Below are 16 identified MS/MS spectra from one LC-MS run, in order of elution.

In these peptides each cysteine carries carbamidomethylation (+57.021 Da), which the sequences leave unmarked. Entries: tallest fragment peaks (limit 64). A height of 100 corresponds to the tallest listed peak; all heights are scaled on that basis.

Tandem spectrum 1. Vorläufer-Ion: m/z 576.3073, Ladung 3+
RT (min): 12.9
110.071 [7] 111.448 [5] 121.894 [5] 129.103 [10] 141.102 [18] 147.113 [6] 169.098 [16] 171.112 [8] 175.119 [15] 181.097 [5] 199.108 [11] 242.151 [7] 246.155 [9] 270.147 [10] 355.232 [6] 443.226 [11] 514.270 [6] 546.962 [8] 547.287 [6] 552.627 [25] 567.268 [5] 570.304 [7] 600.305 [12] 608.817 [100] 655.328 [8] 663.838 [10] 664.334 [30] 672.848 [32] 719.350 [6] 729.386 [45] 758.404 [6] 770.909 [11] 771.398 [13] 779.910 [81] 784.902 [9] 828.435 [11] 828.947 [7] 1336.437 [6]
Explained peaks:
110.071	H immonium
141.102	a2
169.098	b2
171.112	int. AV
175.119	y1
181.097	int. PT-18
199.108	int. PT
242.151	a3
270.147	b3
552.627	y14^3+
570.304	prec-18^3+
600.305	y10-17^2+
608.817	y10^2+
663.838	y11-18^2+
664.334	y11-17^2+
672.848	y11^2+
729.386	y12^2+
770.909	y13-18^2+
771.398	y13-17^2+
779.910	y13^2+
828.435	y14^2+
Candidate: APTIQPQHSHEAVRR, probability 90%

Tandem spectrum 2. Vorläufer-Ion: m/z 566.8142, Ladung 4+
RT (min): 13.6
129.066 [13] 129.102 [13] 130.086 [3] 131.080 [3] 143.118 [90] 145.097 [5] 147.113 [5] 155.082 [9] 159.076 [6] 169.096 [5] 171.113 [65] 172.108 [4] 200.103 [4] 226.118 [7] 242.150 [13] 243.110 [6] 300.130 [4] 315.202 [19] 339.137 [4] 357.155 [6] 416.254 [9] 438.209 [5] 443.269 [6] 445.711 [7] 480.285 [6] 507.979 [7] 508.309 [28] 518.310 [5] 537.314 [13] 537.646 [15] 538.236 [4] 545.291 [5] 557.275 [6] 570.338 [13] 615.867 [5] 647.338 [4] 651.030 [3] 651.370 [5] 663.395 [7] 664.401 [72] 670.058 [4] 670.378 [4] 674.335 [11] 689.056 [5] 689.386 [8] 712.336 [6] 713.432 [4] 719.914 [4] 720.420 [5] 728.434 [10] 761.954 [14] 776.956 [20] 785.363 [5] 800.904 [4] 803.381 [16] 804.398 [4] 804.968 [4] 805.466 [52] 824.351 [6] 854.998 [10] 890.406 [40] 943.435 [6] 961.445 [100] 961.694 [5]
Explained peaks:
129.066	b2
172.108	a3
200.103	b3
243.110	int. GAGG
443.269	y12^3+
518.310	y14^3+
537.314	y15^3+
537.646	y15^3+ isotope
538.236	b9-18
570.338	y16^3+
615.867	y11^2+
651.030	y20^3+
651.370	y20^3+ isotope
664.401	y12^2+
689.056	y22^3+
689.386	y22^3+ isotope
712.336	b11
719.914	y13-17^2+
720.420	y13-17^2+ isotope
728.434	y13^2+
776.956	y14^2+
805.466	y15^2+
854.998	y16^2+
Candidate: AGAGGGGGAVGPQPSAKPRPKPPPR, probability 90%
Looks chimeric with: AVASEEETPAK/2 at m/z 566.28, with y1 147.113, b2 171.113, b3 242.150, y3 315.202, y4 416.254, y5 545.291, y6 674.335, y7 803.381, y8 890.406, y9 961.445

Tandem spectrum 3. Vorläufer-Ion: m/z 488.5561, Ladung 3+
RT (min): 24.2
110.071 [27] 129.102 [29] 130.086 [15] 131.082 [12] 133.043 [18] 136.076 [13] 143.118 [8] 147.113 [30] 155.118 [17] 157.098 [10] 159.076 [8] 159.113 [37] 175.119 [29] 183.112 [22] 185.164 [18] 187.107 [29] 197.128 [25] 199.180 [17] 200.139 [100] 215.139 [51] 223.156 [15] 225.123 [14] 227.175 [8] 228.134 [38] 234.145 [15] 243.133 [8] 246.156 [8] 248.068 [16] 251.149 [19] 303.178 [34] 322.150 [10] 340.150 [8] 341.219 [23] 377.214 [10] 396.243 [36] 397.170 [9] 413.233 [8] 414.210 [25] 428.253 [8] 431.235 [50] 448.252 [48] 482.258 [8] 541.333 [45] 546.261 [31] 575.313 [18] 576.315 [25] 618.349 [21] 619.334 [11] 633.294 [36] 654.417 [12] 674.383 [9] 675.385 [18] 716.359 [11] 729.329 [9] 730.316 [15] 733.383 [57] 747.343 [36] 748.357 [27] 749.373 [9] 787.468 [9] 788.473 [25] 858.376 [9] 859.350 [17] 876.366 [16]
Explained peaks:
133.043	C(cam) immonium
175.119	y1
200.139	a2
228.134	b2
246.156	y2
303.178	y3
341.219	b3
414.210	y4-17
428.253	b4
431.235	y4
546.261	y5
633.294	y6
729.329	y7-18
730.316	y7-17
747.343	y7
858.376	y8-18
859.350	y8-17
Candidate: NLLSCENSDQGAR, probability 99%

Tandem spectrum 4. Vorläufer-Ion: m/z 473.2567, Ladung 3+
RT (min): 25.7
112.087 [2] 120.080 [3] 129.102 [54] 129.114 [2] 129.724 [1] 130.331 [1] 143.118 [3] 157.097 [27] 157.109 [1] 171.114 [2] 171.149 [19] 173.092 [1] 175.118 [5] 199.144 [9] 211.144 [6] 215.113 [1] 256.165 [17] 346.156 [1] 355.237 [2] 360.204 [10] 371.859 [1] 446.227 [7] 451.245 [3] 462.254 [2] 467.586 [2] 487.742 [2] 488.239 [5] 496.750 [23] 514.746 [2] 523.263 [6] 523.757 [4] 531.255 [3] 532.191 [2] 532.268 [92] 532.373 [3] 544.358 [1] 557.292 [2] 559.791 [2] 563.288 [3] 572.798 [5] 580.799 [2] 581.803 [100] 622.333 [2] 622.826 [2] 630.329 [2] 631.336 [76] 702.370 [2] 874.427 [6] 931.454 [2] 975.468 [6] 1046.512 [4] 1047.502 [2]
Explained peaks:
112.087	R-17 immonium
129.102	a2
129.114	R immonium
143.118	int. VA-28
157.097	b2
157.109	y1-18
171.114	int. VA
171.149	int. VV-28
173.092	int. AT
175.118	y1
199.144	int. VV
215.113	y2-17
256.165	b3
346.156	y3-17
355.237	b4
360.204	y6^2+
446.227	y8^2+
467.586	prec-17^3+
487.742	y9-18^2+
488.239	y9-17^2+
496.750	y9^2+
523.263	y10-18^2+
523.757	y10-17^2+
532.268	y10^2+
572.798	y11-18^2+
581.803	y11^2+
622.333	b13^2+
622.826	y12-17^2+
631.336	y12^2+
702.370	y6-17
874.427	y8-17
975.468	y9-17
1046.512	y10-17
Candidate: GVVVATGDRTVMGR, probability 99%

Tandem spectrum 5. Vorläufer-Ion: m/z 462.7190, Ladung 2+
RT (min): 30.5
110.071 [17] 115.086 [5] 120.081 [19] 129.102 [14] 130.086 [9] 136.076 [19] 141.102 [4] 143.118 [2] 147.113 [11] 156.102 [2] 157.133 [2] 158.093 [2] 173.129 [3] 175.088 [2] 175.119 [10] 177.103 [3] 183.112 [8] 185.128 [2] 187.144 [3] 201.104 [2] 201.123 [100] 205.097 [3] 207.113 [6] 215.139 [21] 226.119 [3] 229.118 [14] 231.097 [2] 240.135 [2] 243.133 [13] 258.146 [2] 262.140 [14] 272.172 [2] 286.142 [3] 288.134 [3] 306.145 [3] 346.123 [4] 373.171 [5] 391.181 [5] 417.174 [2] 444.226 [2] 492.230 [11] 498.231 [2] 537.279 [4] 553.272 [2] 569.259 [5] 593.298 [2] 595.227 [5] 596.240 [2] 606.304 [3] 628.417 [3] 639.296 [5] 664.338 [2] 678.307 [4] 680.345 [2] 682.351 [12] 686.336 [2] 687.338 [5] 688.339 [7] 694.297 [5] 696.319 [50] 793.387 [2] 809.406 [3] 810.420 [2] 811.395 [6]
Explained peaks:
120.081	F immonium
129.102	y1-18
130.086	y1-17
147.113	y1
177.103	int. GF-28
201.123	a2
205.097	int. GF
229.118	b2
231.097	int. TE
258.146	a3
262.140	y2
286.142	b3
288.134	int. GFT-18
306.145	int. GFT
346.123	int. TED
373.171	y3-18
391.181	y3
492.230	y4
639.296	y5
678.307	y6-18
696.319	y6
809.406	y7
Candidate: DLGFTEDK, probability 99%

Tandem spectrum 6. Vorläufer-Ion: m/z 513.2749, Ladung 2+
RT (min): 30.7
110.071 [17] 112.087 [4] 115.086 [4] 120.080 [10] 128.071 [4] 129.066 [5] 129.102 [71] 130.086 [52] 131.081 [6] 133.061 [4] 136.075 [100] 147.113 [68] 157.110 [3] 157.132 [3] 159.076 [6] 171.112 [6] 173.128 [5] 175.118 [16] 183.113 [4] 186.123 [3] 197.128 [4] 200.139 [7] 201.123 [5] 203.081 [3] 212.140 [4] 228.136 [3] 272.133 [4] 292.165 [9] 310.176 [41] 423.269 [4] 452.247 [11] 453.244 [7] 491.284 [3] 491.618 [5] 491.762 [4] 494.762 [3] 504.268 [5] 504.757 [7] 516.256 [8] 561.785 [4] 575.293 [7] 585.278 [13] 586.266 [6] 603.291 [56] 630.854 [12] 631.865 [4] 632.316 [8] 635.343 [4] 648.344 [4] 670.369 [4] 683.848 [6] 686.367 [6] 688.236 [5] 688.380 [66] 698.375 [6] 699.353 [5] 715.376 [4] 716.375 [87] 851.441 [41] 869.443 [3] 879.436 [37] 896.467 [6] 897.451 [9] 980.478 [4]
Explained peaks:
112.087	R-17 immonium
129.102	y1-18
130.086	y1-17
136.075	Y immonium
147.113	y1
173.128	int. SI-28
183.113	int. SI-18
201.123	int. SI
272.133	b2
292.165	y2-18
310.176	y2
504.268	prec-18^2+
504.757	prec-17^2+
516.256	b4
575.293	a5
585.278	b5-18
586.266	b5-17
603.291	b5
688.380	a6
699.353	b6-17
716.375	b6
851.441	a7
869.443	y7
879.436	b7
Candidate: RDIMSIYK, probability 99%

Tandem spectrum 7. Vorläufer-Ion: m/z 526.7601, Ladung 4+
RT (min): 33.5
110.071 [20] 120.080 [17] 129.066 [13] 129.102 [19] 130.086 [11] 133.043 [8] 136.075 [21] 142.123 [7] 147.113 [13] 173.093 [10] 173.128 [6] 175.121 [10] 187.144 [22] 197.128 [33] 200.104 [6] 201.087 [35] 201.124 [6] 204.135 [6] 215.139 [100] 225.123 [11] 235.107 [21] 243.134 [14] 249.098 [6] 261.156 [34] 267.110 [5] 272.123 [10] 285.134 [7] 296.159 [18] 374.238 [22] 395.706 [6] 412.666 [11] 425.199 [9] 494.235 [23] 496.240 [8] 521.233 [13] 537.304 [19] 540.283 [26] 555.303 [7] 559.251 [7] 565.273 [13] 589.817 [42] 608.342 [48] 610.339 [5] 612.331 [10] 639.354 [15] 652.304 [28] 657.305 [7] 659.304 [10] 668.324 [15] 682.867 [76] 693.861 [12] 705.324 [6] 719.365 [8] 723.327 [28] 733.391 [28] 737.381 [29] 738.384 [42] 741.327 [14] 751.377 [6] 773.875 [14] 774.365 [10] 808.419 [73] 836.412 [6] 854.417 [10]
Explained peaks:
110.071	H immonium
129.066	b2
129.102	y1-18
130.086	y1-17
133.043	C(cam) immonium
136.075	Y immonium
147.113	y1
540.283	b6-18
555.303	y9^2+
612.331	y10^2+
693.861	y11^2+
773.875	y12^2+
Candidate: GATTNICYNVLDRNVHEK, probability 90%
Looks chimeric with: EIAEAYLGGK/2 at m/z 525.78, with y2 204.135, b2 243.134, y3 261.156, y4 374.238, y5 537.304, y6 608.342, y7 737.381, y8 808.419

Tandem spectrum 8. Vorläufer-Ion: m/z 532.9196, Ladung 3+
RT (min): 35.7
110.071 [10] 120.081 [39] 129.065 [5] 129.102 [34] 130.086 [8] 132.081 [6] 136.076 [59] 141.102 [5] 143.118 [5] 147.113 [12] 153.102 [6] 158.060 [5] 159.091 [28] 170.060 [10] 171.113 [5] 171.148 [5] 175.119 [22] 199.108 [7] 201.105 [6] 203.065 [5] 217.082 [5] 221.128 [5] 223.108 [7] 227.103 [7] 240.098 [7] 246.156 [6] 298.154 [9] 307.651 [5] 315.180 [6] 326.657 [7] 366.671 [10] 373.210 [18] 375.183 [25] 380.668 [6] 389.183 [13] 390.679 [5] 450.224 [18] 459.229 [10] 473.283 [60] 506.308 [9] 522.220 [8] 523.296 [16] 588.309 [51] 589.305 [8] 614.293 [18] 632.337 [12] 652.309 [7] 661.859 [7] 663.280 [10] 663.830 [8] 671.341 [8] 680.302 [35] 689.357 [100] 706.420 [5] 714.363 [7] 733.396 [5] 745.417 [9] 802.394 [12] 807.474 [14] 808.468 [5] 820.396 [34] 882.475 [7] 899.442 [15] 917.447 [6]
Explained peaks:
136.076	Y immonium
159.091	W immonium
175.119	y1
203.065	int. SD
217.082	int. TD
298.154	b2-17
315.180	b2
380.668	b6-17^2+
389.183	b6^2+
450.224	y8-18^2+
459.229	y8^2+
473.283	y4
588.309	y5
652.309	a5
663.280	b5-17
671.341	y6-18
680.302	b5
689.357	y6
802.394	y7-18
820.396	y7
899.442	y8-18
917.447	y8
Candidate: WKSDYPMTDGQLR, probability 99%

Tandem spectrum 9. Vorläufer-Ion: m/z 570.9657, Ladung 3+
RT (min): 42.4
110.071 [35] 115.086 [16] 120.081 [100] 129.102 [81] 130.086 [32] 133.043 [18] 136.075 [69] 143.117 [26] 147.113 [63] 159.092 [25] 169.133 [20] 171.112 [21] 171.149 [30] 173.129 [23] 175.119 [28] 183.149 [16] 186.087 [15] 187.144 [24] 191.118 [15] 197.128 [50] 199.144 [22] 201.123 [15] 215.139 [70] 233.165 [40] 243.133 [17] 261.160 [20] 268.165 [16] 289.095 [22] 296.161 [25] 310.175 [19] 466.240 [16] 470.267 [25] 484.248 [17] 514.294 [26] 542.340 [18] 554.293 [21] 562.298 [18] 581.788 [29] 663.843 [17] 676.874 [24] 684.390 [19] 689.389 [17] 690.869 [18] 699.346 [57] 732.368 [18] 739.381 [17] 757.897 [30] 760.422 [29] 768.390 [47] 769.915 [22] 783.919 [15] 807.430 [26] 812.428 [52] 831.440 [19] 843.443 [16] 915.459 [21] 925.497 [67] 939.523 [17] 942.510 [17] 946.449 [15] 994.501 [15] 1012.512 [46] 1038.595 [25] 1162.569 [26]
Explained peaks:
110.071	H immonium
129.102	y1-18
130.086	y1-17
133.043	C(cam) immonium
147.113	y1
201.123	y2-17
215.139	a2
243.133	b2
296.161	b3-18
466.240	y4-18
484.248	y4
663.843	y11^2+
699.346	y6
812.428	y7
925.497	y8
1038.595	y9
Candidate: ELAACQLLISQHEAK, probability 99%
Looks chimeric with: KPFPDFVYK/2 at m/z 570.81, with y2 310.175, b6 732.368, y6 768.390, b7 831.440, y7 915.459, b8 994.501, y8 1012.512

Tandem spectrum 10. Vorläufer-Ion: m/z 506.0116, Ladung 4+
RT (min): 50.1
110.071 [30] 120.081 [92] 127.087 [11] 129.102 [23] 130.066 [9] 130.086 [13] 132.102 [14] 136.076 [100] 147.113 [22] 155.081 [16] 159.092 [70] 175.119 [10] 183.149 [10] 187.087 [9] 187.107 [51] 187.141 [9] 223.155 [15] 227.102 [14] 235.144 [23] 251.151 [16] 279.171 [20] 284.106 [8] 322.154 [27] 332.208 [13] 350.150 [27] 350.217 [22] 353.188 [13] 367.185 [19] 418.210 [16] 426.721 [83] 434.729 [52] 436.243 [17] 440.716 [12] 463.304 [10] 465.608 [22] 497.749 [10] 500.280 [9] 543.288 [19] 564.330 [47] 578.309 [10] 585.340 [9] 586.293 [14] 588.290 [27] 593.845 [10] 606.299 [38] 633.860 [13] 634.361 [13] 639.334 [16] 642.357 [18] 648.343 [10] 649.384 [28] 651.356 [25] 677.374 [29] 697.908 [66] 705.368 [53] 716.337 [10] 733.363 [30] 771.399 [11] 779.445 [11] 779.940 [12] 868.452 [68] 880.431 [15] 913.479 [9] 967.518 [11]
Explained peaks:
110.071	H immonium
120.081	F immonium
129.102	y1-18
130.086	y1-17
136.076	Y immonium
147.113	y1
159.092	W immonium
187.107	int. SV
227.102	int. PE
322.154	int. WY-28
350.150	int. WY
353.188	b6^2+
434.729	y8^2+
543.288	y5
588.290	b5-18
606.299	b5
642.357	y6
677.374	a6
705.368	b6
771.399	y7
868.452	y8
967.518	y9
Candidate: NRTFSVWYVPEVTGTHK, probability 99%

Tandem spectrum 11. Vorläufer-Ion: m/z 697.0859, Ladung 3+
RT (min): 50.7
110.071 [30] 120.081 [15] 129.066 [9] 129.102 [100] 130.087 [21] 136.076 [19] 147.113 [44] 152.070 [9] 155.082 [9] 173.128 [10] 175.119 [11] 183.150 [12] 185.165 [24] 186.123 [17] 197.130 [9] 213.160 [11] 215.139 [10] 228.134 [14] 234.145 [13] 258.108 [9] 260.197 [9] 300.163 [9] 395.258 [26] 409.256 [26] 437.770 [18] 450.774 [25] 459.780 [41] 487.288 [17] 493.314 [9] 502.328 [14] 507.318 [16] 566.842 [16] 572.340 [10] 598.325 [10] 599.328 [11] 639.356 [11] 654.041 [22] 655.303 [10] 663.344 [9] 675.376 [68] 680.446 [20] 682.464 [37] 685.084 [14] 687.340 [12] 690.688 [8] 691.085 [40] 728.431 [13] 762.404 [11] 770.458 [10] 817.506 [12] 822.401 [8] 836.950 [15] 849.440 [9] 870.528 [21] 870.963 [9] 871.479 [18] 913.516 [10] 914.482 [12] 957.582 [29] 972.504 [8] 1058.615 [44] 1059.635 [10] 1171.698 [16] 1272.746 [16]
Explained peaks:
110.071	H immonium
173.128	a2
175.119	y1
409.256	b7^2+
450.774	b8-18^2+
459.780	b8^2+
507.318	b9-18^2+
566.842	b10^2+
680.446	b6
682.464	y6
691.085	prec-18^3+
817.506	b7
870.528	y8
957.582	y9
1058.615	y10
1171.698	y11
1272.746	y12
Candidate: LSRLPLHTLTSSTPVVLVR, probability 90%

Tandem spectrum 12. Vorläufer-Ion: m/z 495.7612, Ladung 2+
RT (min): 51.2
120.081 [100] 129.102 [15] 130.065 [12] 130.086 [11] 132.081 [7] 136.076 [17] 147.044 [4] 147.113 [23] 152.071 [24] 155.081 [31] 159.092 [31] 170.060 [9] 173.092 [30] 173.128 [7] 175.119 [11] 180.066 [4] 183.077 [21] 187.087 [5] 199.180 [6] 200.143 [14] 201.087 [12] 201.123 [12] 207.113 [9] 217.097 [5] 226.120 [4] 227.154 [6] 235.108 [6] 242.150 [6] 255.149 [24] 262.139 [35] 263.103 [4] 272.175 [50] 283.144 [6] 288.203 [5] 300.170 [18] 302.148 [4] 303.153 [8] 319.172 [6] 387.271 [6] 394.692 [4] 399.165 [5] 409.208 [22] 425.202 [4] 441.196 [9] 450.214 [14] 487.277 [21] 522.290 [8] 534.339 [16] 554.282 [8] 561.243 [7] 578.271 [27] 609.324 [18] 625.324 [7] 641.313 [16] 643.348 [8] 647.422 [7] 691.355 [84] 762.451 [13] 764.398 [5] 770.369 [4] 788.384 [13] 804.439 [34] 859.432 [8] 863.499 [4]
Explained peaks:
159.092	W immonium
175.119	y1
217.097	y4-17^2+
272.175	a2
300.170	b2
302.148	y3-17
319.172	y3
450.214	y4
561.243	y5-17
578.271	y5
691.355	y6
804.439	y7
Candidate: WLLQMSGR, probability 99%
Looks chimeric with: QTDLFVLR/2 at m/z 496.28, with y2 288.203, y3 387.271, y4 534.339, y5 647.422, y6 762.451, y7 863.499

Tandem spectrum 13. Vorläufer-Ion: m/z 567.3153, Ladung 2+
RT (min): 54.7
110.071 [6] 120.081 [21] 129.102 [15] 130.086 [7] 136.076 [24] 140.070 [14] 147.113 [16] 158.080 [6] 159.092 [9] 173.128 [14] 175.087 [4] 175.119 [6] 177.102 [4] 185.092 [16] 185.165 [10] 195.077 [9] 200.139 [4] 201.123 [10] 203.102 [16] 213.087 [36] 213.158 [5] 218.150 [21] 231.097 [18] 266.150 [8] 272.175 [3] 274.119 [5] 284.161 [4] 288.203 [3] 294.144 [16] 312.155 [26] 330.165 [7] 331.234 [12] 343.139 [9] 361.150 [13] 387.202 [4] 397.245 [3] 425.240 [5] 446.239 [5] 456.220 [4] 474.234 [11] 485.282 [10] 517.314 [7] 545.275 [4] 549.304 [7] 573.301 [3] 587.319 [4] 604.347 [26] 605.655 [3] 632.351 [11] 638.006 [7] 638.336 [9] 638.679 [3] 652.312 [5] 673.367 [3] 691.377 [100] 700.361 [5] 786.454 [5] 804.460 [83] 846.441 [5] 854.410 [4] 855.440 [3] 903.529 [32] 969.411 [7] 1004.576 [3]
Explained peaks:
129.102	y1-18
130.086	y1-17
147.113	y1
159.092	W immonium
185.165	int. VL-28
200.139	y2-18
201.123	y2-17
203.102	a2
213.087	b2-18
213.158	int. VL
218.150	y2
231.097	b2
274.119	int. SW
312.155	b3-18
330.165	b3
331.234	y3
343.139	int. SSW-18
361.150	int. SSW
387.202	int. SWI
425.240	b4-18
474.234	int. LSSW
517.314	y4
587.319	y5-17
604.347	y5
673.367	y6-18
691.377	y6
786.454	y7-18
804.460	y7
903.529	y8
1004.576	y9
Candidate: ETVLSSWIAK, probability 99%

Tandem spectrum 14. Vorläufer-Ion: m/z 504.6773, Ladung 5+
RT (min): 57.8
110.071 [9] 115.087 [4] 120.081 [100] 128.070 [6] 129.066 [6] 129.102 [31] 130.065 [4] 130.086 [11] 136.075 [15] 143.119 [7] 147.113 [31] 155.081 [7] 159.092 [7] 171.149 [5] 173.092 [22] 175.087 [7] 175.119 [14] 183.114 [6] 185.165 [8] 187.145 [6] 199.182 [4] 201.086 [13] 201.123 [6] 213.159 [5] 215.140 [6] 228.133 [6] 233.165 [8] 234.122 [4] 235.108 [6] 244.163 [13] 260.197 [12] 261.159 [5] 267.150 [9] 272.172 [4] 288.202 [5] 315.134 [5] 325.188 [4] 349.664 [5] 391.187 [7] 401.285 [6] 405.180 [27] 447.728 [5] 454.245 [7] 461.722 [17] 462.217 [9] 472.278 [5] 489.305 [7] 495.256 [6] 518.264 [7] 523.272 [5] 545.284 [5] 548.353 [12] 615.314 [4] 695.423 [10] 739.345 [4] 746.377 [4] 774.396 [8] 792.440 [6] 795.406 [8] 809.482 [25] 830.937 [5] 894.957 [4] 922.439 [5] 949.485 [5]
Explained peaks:
110.071	H immonium
129.102	y1-18
130.086	y1-17
147.113	y1
260.197	y2
405.180	b6^2+
461.722	b7^2+
472.278	y4-17
489.305	y4
518.264	b8^2+
774.396	b12^2+
830.937	b13^2+
922.439	b7
Candidate: HREEEQLLVQRELQELQTIK, probability 90%

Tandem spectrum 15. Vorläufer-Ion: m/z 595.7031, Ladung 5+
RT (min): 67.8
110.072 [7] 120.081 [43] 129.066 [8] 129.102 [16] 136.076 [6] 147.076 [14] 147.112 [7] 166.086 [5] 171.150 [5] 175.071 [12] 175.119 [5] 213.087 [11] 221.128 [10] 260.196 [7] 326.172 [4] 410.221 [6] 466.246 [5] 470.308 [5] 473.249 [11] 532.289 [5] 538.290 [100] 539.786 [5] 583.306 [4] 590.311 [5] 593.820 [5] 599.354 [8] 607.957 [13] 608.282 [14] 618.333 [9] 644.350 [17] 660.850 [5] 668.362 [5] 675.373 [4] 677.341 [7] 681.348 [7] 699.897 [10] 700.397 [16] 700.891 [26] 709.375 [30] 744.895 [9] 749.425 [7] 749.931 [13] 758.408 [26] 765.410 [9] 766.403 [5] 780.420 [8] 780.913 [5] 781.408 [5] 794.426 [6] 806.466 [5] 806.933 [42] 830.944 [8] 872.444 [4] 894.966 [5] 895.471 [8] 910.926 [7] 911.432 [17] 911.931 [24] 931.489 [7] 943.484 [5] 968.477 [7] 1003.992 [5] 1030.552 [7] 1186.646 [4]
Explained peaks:
120.081	F immonium
175.119	y1
470.308	b4
473.249	y12^3+
539.786	y9^2+
599.354	b5
660.850	y11^2+
709.375	y12^2+
744.895	y13^2+
780.420	y14^2+
830.944	y15^2+
872.444	b8
894.966	y17^2+
895.471	y17^2+ isotope
943.484	b9
Candidate: RLSLESEGANEGATAAPELSALEEAFRR, probability 90%
Looks chimeric with: SSPDLTGVVHIYEELK/3 at m/z 596.31, with y1 147.112, b2 175.071, y2 260.196, y5 681.348, y6 794.426, y7 931.489, y8 1030.552, y10 1186.646

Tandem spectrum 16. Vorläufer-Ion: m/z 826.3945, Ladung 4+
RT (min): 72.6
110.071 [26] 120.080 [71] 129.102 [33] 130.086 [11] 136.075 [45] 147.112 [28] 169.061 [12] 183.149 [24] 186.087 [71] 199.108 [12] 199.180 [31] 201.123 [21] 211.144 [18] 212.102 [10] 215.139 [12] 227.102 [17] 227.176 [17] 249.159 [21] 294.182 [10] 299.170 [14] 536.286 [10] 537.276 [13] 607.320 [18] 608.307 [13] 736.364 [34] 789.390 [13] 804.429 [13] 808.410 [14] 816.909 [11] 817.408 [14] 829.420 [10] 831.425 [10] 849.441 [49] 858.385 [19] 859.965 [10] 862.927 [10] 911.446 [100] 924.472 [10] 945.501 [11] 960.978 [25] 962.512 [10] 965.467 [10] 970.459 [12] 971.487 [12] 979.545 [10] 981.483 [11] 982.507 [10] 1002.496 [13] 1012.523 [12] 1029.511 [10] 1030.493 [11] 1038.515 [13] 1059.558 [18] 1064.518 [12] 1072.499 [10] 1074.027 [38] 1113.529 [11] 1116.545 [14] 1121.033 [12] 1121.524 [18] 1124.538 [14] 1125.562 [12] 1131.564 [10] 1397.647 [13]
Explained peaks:
120.080	F immonium
129.102	y1-18
130.086	y1-17
147.112	y1
169.061	b2-17
186.087	b2
299.170	b3
537.276	y4
608.307	y5
789.390	y13^2+
862.927	y14^2+
911.446	y15^2+
960.978	y16^2+
965.467	y8
981.483	b18-17^2+
1038.515	b19-18^2+
1074.027	y18^2+
1397.647	y24^2+
Candidate: ANIPIMDTGENPEVPFPRDMIDLEANFEK, probability 90%

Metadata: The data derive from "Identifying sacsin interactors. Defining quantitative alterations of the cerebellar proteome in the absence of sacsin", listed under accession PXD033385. The study's record names Homo sapiens and Mus musculus. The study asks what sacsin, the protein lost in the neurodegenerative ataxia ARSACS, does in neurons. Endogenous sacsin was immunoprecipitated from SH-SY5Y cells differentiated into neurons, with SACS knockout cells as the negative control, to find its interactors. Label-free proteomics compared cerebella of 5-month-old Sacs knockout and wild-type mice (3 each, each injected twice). Sample details: strain: C57BL/6; material: cerebellum; genotype: wild type; extract: whole tissue lysate (8 M urea); method: Orbitrap Exploris 480. Digestion was done with trypsin. Ions fragmented via HCD.